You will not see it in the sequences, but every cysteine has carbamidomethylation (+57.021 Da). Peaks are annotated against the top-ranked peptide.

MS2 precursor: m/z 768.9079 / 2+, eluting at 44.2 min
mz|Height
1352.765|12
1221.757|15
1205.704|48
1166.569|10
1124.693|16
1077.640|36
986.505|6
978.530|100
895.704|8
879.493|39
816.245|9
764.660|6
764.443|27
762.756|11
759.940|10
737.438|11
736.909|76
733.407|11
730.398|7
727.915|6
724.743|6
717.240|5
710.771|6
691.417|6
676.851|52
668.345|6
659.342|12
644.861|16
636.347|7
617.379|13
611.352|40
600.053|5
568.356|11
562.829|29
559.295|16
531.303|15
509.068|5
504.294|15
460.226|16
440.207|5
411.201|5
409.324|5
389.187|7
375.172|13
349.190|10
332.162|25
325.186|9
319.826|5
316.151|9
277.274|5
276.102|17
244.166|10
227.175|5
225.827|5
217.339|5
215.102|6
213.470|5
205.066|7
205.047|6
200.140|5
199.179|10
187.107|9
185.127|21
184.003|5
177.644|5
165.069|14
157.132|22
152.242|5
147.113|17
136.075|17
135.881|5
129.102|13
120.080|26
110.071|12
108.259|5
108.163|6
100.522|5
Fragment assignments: 147.113 -> y1 +K; 504.294 -> y4 +SRN; 617.379 -> y5 +L; 764.443 -> y6 +F; 978.530 -> y8 +VD; 676.851 -> y11^2 +M[Oxidation]QV; 733.407 -> y12^2 +L; 185.127 -> b2 +AL; 332.162 -> b3 +M[Oxidation]; 460.226 -> b4 +Q; 559.295 -> b5 +V; 129.102 -> y1-H2O; 668.345 -> y11-NH3^2; 157.132 -> a2; 375.172 -> int M[Oxidation]QV; 389.187 -> int LM[Oxidation]Q; 120.080 -> Imm-F
Leading candidate: ALM[Oxidation]QVVDFLSRNK
Match probability: 0.99
Formula: C67H113N19O20S
Calculated monoisotopic mass: 1535.8130 Da
Precursor error: -7.6 ppm
Matched intensity: 36%
Protein match: NIF3-like protein 1 (NIF3L1, Q9GZT8)
Position in protein: 217-229
Protein's organism: Homo sapiens

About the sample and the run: The analysed material came from Homo sapiens. Cleaved with trypsin. Peptides were fragmented with HCD.